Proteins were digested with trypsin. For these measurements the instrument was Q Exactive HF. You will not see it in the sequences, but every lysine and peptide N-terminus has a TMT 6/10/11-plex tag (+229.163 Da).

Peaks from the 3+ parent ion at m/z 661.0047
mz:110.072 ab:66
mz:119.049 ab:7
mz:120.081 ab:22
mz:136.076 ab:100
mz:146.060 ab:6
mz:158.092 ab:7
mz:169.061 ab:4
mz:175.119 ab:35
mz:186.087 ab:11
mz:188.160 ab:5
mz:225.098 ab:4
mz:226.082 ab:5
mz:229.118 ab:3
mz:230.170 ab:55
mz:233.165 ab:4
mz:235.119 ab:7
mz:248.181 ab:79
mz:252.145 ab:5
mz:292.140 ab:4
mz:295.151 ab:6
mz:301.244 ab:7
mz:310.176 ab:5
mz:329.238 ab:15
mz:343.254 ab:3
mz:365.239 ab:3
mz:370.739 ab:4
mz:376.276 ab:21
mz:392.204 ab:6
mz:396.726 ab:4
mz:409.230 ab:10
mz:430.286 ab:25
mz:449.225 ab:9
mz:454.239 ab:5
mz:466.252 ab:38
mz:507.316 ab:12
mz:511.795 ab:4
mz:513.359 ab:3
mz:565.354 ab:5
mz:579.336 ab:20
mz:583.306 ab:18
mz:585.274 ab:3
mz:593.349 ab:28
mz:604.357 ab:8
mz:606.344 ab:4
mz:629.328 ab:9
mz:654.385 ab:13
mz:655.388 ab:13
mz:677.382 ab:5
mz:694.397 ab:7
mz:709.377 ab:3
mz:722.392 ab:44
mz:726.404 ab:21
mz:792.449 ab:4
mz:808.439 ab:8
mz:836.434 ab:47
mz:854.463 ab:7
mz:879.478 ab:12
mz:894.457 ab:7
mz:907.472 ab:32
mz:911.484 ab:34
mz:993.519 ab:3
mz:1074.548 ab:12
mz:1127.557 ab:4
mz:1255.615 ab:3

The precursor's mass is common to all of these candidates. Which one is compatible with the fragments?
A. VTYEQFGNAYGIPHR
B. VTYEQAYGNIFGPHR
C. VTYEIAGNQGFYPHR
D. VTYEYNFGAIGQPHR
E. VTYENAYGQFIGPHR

Pick E, VTYENAYGQFIGPHR.

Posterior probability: 0.99
Peaks accounted for: y1 +R (175.119); y3 +PH (409.230); y4 +G (466.252); y5 +I (579.336); y6 +F (726.404); y7 +Q (854.463); y8 +G (911.484); y9 +Y (1074.548); b1 +V (329.238); b2 +T (430.286); b3 +Y (593.349); b4 +E (722.392); b5 +N (836.434); b6 +A (907.472); b8 +YG (1127.557); b9 +Q (1255.615); y1-17 (158.092); y2-17 (295.151); y3-17 (392.204); y4-17 (449.225); y6-17 (709.377); y8-17 (894.457); a1 (301.244); a3 (565.354); a4 (694.397); a5 (808.439); a6 (879.478); int(NA) (186.087); int(PH) (235.119); int(GPH) (292.140); imm H (110.072); imm F (120.081); imm Y (136.076); whole tag (230.170)